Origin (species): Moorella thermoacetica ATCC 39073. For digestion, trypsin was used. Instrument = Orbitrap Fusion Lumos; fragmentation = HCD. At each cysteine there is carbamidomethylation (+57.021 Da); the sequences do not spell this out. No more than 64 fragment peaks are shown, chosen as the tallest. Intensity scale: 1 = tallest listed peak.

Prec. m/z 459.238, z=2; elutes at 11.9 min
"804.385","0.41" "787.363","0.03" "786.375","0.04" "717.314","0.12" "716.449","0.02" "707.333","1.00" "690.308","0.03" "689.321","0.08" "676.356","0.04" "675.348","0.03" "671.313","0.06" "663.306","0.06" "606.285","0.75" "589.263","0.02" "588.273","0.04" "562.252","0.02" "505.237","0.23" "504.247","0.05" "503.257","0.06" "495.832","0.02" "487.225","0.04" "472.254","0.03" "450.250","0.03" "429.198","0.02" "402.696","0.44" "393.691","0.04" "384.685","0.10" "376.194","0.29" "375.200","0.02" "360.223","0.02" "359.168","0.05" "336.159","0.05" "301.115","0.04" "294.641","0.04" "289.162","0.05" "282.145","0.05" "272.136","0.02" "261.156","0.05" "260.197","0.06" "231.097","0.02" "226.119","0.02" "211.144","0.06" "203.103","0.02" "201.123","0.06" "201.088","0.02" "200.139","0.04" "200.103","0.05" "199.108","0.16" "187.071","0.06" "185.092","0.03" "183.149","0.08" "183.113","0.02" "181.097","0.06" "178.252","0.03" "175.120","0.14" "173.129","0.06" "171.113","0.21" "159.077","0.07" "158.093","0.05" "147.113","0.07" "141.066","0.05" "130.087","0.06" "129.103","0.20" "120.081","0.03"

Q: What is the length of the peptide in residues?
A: 9 residues in total.

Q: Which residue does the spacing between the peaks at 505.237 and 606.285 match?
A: A difference of 101.048 is observed; it matches threonine (T), residue mass 101.048.

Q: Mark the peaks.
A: 158.093 (y1-NH3) | 171.113 (int. PT-CO) | 175.120 (y1) | 181.097 (int. PT-H2O) | 183.149 (a2) | 185.092 (int. TT-H2O) | 199.108 (int. PT) | 203.103 (int. TT) | 211.144 (b2) | 231.097 (int. TE) | 272.136 (y3-NH3) | 289.162 (y3) | 294.641 (y6-H2O(2+)) | 359.168 (y4-NH3) | 376.194 (y4) | 393.691 (y8-H2O(2+)) | 402.696 (y8(2+)) | 429.198 (int. PTTE) | 487.225 (y5-H2O) | 505.237 (y5) | 588.273 (y6-H2O) | 589.263 (y6-NH3) | 606.285 (y6) | 689.321 (y7-H2O) | 690.308 (y7-NH3) | 707.333 (y7) | 786.375 (y8-H2O) | 787.363 (y8-NH3) | 804.385 (y8)

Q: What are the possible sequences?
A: IPTTESGGR, probability 99%

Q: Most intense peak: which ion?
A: At m/z 707.333 the ion is y7, which denotes the last 7 residues (TTESGGR), charge 1+.

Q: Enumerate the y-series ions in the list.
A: y1, y3, y4, y5, y6, y7 and y8.

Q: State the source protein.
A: Peptide chain release factor 1 (prfA, Q2RFW0), residues 186 to 194; it is shared, with other genes numbering 1.